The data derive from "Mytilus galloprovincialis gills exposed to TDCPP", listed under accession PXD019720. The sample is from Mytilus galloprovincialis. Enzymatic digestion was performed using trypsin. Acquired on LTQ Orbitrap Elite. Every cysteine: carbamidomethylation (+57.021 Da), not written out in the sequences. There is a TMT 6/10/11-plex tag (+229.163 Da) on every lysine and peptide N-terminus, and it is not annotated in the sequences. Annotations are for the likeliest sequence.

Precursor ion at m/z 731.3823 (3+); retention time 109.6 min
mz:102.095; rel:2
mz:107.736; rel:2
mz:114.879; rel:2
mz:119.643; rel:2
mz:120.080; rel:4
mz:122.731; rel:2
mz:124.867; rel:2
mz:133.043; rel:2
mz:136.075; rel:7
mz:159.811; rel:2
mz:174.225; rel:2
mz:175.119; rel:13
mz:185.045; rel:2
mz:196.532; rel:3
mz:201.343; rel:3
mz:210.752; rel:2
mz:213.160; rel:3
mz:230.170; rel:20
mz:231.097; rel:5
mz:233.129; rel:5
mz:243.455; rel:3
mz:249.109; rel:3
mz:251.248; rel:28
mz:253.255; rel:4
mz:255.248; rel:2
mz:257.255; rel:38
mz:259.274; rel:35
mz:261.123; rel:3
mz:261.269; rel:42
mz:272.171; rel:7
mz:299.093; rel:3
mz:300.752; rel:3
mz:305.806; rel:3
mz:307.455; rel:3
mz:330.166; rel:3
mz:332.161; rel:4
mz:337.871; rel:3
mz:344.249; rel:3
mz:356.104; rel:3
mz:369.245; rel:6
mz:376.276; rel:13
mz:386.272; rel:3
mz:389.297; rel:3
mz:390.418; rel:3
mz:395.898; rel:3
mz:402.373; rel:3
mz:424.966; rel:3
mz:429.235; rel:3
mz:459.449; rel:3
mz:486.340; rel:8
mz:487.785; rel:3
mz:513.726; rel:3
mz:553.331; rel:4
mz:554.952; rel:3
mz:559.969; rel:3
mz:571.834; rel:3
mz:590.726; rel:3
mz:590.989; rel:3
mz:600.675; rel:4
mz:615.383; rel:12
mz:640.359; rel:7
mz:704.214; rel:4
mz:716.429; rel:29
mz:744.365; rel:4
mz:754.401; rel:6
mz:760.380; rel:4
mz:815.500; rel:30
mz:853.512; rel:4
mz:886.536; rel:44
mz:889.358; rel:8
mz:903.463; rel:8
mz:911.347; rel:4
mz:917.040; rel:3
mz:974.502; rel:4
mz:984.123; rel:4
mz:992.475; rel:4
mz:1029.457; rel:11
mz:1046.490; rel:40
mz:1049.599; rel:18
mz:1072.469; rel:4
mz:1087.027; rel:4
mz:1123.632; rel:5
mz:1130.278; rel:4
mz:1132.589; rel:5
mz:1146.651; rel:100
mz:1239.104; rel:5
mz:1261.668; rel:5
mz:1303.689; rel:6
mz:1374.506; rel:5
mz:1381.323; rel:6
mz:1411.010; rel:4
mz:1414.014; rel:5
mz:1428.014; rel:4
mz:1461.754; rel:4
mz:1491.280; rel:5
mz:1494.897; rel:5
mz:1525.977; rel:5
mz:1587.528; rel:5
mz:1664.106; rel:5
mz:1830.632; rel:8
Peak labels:
  175.119 y1
  486.340 y4
  615.383 y5
  716.429 y6
  815.500 y7
  886.536 y8
  1049.599 y9
  1146.651 y10
  1261.668 y11
  386.272 b1
  1046.490 b7
  553.331 b3-NH3
  640.359 b4-NH3
  754.401 b5-NH3
  1029.457 b7-NH3
  213.160 VI internal
  231.097 TE internal
  233.129 PY-CO internal
  261.123 PY internal
  330.166 VTE internal
  332.161 PYA internal
  429.235 VTEV internal
  133.043 immonium C(cam)
  136.075 immonium Y
  230.170 cleaved tag
Peptide call: RPSSNCDPYAVTEVIVR (very strong, 99%)
Elemental formula: C91[13C]4H155N26[15N]O30S; Mass error: -0.4 ppm; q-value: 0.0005; Protein: Glutamine synthetase (MGAL_10B038405, A0A8B6F225); Protein positions: 366-382; Precursor neutral mass: 2191.125 Da; Stretches of unproven order: P2-C6, V14-V16